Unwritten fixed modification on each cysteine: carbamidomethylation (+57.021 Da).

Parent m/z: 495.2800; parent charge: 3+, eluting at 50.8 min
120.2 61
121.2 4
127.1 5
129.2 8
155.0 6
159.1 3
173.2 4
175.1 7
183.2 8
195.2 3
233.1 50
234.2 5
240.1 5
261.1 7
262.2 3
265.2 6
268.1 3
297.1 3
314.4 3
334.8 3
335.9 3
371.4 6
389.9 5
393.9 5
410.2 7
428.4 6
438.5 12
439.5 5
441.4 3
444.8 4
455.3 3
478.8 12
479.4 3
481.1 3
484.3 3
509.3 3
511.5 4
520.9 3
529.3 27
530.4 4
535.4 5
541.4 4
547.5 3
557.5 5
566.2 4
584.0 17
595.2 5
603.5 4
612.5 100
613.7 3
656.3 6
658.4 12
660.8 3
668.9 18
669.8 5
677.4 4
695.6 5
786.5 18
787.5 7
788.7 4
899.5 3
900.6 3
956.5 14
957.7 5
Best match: FLGPIGLKEPAGER (confident, 99%)
Monoisotopic mass: 1482.8195 Da
Mass error: -0.9 ppm
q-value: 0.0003
Neutral mass: 1482.818 Da
Order not fixed by the main ion series: P10-E13
Marked peaks: y1+ at 175.1 | y5+ at 529.3 | y6+ at 658.4 | y7+ at 786.5 | y7++ at 393.9 | y8+ at 899.5 | y9+ at 956.5 | y10++ at 535.4 | y11++ at 584.0 | y12++ at 612.5 | y13++ at 668.9 | a2+ at 233.1 | y9++ or b9++ at 478.8 | immonium F at 120.2 | y5+ isotope at 530.4 | y7+ isotope at 787.5 | y9+ isotope at 957.7

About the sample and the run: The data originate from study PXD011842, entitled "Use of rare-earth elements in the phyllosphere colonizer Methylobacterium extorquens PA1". Source organism: Methylorubrum extorquens PA1. Experimental condition: strain: PA1; material: bacterial cells. Proteolysis was carried out with trypsin. Instrument and fragmentation method: Orbitrap Fusion, HCD. Fragments were measured at unit resolution, so match them within 0.5 m/z.